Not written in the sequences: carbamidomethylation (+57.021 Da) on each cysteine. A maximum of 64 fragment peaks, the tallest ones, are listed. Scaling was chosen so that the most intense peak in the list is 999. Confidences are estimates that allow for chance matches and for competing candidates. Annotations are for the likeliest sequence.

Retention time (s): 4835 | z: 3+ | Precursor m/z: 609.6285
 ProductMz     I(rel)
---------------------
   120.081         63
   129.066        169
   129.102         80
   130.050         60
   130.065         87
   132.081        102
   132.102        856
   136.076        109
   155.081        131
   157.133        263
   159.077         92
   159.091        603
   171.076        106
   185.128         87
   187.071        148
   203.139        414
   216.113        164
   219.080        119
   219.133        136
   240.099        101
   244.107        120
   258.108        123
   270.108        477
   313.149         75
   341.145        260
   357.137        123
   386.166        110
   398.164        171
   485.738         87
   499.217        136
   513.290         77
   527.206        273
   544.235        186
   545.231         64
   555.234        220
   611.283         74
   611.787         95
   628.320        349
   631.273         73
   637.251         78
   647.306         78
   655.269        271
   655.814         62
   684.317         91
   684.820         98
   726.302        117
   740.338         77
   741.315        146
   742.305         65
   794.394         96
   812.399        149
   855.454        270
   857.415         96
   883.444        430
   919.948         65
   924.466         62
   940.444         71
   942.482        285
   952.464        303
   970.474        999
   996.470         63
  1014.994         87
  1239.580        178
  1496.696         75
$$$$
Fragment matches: y1 +I = 132.10, y2 +A = 203.14, y9 = 857.42, b2 +GW = 244.11, b4 +LR = 513.29, b5 +D = 628.32, b7 +PS = 812.40, b8 +A = 883.44, b9 +S = 970.47, b9++ = 485.74, b12 +PGD = 1239.58, b13++ +A = 655.81, b14++ +G = 684.32, b15 +E = 1496.70, y2-H2O = 185.13, b5-NH3 = 611.28, b7-H2O = 794.39, b9-H2O = 952.46, b12-NH3++ = 611.79, b13-NH3++ = 647.31, b15-NH3++ = 740.34, a2 = 216.11, a9 = 942.48, internal AG = 129.07, internal PG = 155.08, internal SA = 159.08, internal DA = 187.07, internal EQ-H2O = 240.10, internal EQ = 258.11, internal PGD = 270.11, internal ASPG = 313.15, internal PGDA = 341.15, internal SPGD = 357.14, internal AGEQ = 386.17, internal PGDAG = 398.16, internal PGDAGE = 527.21, immonium W = 159.09, b14++ isotope = 684.82
Peptide matches: {"GWLRDPSASPGDAGEQAI": "firm, 99%"}
Modifications: none
Molecular formula: C78H119N23O28
Theoretical neutral mass: 1825.8595 Da
Matched intensity: 73%
Cleavages seen: 12 of 17
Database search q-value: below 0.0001
Protein match: Vinculin (VCL, P18206)
Location: 282-299
Species: Homo sapiens
Neutral mass: 1825.864 Da
Residues whose order the peaks leave open: G1-W2, L3-R4, P6-S7, P10-D12

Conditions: The specimen is from Homo sapiens. The study compares the secreted proteome of human bone marrow mesenchymal stromal cells with that of leukocyte- and platelet-rich fibrin, an established growth-factor therapy, in the context of wound healing and regeneration. Conditioned media from three donors per group were analysed by label-free quantitative proteomics, with an additional pooled sample per group. The sample: material: L-PRF conditioned medium; extract: conditioned medium, 3 kDa ultrafiltration. The proteins underwent trypsin digestion. Acquisition: HCD on LTQ Orbitrap Elite.